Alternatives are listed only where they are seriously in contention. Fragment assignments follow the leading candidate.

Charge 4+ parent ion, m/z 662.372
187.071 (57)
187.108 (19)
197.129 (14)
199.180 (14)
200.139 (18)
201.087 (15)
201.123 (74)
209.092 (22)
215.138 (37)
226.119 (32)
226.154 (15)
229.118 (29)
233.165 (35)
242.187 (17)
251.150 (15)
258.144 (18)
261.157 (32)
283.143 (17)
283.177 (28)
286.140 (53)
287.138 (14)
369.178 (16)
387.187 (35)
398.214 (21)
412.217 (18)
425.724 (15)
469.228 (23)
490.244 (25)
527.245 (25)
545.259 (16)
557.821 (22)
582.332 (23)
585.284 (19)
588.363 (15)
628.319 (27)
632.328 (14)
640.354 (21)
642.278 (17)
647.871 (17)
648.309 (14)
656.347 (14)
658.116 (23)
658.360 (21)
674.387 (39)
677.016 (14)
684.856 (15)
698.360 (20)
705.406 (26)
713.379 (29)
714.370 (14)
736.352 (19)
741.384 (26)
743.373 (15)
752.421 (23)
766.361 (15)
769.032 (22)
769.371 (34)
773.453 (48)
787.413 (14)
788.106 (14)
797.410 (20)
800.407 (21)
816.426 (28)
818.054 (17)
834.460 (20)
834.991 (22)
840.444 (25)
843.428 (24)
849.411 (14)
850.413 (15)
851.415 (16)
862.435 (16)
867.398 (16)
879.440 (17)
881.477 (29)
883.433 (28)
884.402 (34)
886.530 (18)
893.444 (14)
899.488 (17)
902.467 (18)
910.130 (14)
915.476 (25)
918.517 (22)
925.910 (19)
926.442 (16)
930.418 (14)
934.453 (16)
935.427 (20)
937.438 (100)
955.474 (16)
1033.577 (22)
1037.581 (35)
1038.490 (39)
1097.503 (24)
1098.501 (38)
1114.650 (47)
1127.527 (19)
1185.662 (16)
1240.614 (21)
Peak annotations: 187.108 (y2-NH3) | 200.139 (b2) | 261.157 (y3) | 398.214 (y4) | 425.724 (b8++) | 490.244 (b9++) | 582.332 (y6) | 628.319 (b11++) | 658.116 (precursor-NH3++++) | 684.856 (b12++) | 713.379 (b7) | 881.477 (y9) | 1037.581 (y11)
Candidate: KADVDAIHEYLLLKGVEAVAIHGGK
Reliability: good, 90%
Mods: none
Calculated monoisotopic mass: 2645.4541 Da
Matched intensity: 13%
Cleavages seen: 11 of 24
Source protein: Probable ATP-dependent RNA helicase DDX41 (Ddx41, Q91VN6)
Protein positions: 442-466

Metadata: The sample comes from Mus musculus. Sample details: strain: NRAS-mutated mouse melanoma cells; material: cultured melanoma cells; medium: HAM F-12 with 10% fetal bovine serum; extract: anti-ARAF immunoprecipitation, on-bead tryptic digest. Peptides were generated by digestion with trypsin. The fragmentation method was HCD, and the measurements were made on Q Exactive HF-X.